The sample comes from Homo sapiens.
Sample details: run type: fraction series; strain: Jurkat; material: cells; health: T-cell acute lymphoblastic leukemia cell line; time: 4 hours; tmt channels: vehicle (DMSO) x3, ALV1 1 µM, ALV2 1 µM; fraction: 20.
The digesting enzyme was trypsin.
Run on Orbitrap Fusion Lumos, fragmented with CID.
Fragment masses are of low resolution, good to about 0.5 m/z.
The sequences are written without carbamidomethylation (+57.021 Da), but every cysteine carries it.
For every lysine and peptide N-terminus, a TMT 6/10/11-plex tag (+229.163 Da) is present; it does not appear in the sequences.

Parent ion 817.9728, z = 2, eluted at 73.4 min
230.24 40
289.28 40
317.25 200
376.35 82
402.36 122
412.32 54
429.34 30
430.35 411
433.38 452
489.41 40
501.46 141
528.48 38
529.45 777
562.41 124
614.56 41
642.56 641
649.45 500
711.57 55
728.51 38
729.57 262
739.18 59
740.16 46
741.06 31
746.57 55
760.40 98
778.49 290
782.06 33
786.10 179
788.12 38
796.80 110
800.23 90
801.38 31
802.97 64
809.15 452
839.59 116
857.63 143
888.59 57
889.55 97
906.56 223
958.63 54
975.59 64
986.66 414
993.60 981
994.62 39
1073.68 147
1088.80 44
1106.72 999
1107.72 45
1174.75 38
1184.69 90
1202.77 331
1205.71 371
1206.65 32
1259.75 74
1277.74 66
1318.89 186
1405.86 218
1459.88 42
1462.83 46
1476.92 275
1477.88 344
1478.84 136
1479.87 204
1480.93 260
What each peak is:
* 289.28 = a1
* 317.25 = b1
* 376.35 = y1
* 402.36 = a2
* 412.32 = b2-H2O
* 430.35 = b2
* 433.38 = y2
* 501.46 = a3
* 529.45 = b3
* 562.41 = y3
* 614.56 = a4
* 642.56 = b4
* 649.45 = y4
* 711.57 = b5-H2O
* 729.57 = b5
* 760.40 = y5-H2O
* 778.49 = y5
* 809.15 = precursor-H2O^2
* 839.59 = b6-H2O
* 857.63 = b6
* 888.59 = y6-H2O
* 889.55 = y6-NH3
* 906.56 = y6
* 958.63 = a7
* 975.59 = y7-H2O
* 986.66 = b7
* 993.60 = y7
* 994.62 = y7 isotope
* 1073.68 = b8
* 1088.80 = y8-H2O
* 1106.72 = y8
* 1107.72 = y8 isotope
* 1174.75 = a9
* 1184.69 = b9-H2O
* 1202.77 = b9
* 1205.71 = y9
* 1206.65 = y9 isotope
* 1259.75 = b10
* 1318.89 = y10
Interpretation: SLVLSQESEGK (prob. 99%)
Modifications: only the fixed ones | Formula: C65[13C]8H125N15[15N]2O24 | Cleavages seen: 10 of 10 | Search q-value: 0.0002 | Protein match: Codanin-1 (CDAN1, Q8IWY9) | Organism: Homo sapiens | Measured neutral mass: 1633.931 Da